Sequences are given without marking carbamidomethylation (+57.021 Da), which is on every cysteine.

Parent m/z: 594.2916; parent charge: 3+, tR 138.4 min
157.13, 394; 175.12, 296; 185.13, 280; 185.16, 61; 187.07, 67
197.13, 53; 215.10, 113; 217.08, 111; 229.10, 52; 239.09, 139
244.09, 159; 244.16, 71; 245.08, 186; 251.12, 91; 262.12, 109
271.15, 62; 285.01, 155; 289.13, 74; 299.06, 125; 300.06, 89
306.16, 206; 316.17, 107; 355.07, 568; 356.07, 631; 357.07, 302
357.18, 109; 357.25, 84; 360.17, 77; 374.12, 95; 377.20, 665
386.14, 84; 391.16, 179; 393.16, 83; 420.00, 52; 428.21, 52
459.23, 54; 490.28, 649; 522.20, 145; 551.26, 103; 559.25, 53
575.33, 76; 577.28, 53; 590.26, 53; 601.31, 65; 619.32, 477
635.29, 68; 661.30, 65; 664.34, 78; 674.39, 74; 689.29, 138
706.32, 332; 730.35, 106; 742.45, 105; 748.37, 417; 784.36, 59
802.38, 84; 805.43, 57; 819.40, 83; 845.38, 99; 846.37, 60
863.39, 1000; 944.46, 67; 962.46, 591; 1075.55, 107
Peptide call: ALMFNEIVDEEIAMR [99%]
Calculated mass: 1779.8535 Da | Precursor error: -0.3 ppm | Explained intensity: 67% | Bond coverage: 12 of 14 | Protein: Carbon monoxide dehydrogenase (aq_1192, O67252) | Organism: Aquifex aeolicus | Precursor neutral mass: 1779.853 Da
Fragment annotation: a2 157.13, y1 175.12, b2 185.13, internal-VD 215.10, internal-DE-CO 217.08, internal-NE 244.09, internal-DE 245.08, internal-FN 262.12, y2-NH3 289.13, y2 306.16, b3 316.17, internal-NEI 357.18, y3-NH3 360.17, y3 377.20, internal-FNE 391.16, internal-MFN 393.16, y4 490.28, internal-MFNE 522.20, b5 577.28, y5-H2O 601.31, y5 619.32, b6-NH3 689.29, b6 706.32, y6-H2O 730.35, y6 748.37, b7-NH3 802.38, b7 819.40, y7-H2O 845.38, y7 863.39, y8-H2O 944.46, y8 962.46, y9 1075.55

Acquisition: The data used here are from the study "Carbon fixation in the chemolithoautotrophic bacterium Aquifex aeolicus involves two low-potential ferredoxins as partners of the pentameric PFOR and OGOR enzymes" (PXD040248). Taxon: Aquifex aeolicus. Cleavage enzyme: trypsin. Instrument: Q Exactive (fragmentation by HCD).